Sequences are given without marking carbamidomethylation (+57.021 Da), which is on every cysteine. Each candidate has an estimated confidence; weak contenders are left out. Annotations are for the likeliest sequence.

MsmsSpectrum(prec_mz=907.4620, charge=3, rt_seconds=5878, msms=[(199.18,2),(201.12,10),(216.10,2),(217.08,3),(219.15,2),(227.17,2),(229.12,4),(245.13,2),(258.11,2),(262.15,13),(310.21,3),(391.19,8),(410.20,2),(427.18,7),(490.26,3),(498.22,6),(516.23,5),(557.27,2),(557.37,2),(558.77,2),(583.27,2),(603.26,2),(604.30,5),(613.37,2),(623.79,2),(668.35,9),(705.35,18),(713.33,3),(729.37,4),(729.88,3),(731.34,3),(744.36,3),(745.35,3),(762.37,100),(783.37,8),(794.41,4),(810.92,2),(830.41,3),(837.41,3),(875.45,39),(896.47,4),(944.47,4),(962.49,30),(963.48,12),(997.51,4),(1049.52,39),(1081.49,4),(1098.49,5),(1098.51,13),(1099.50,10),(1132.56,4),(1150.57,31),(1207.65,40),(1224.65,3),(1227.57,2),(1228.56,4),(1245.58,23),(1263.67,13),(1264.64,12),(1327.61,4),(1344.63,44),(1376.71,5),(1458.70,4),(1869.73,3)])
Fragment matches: 262.15 (y2); 391.19 (y3); 490.26 (y4); 604.30 (y5); 705.35 (y6); 762.37 (y7); 875.45 (y8); 962.49 (y9); 1049.52 (y10); 1150.57 (y11); 1263.67 (y12); 1376.71 (y13); 229.12 (b2); 516.23 (b5); 603.26 (b6); 1098.51 (b11); 1245.58 (b12); 1344.63 (b13); 245.13 (y2-NH3); 744.36 (y7-H2O); 745.35 (y7-NH3); 944.47 (y9-H2O); 1132.56 (y11-H2O); 427.18 (b4-H2O); 498.22 (b5-H2O); 1081.49 (b11-NH3); 1227.57 (b12-H2O); 1228.56 (b12-NH3); 1327.61 (b13-NH3); 201.12 (a2); 199.18 (int LL-CO); 216.10 (int SQ); 217.08 (int TD); 227.17 (int LL)
ID: EVTDASQNGPVFVLLTSSLGTNVESR
Chance of being right: 99%
Modifications: none; Theoretical neutral mass: 2719.3665 Da; Error: -0.8 ppm; From protein: Phosducin domain-containing protein (SMACR_01301, A0A8S8ZZS1); Observed mass: 2719.364 Da

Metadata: The sample derives from Sordaria macrospora. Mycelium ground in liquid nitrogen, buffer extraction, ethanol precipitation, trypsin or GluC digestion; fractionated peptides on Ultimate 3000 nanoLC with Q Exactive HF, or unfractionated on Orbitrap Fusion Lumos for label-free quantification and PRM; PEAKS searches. Experimental condition: strain: R19027 (wild type); genotype: wild type; genome: PRJNA391581; material: mycelium; time: 7 days; medium: BMM liquid medium; method: trypsin digestion, pH 8. Protease: trypsin.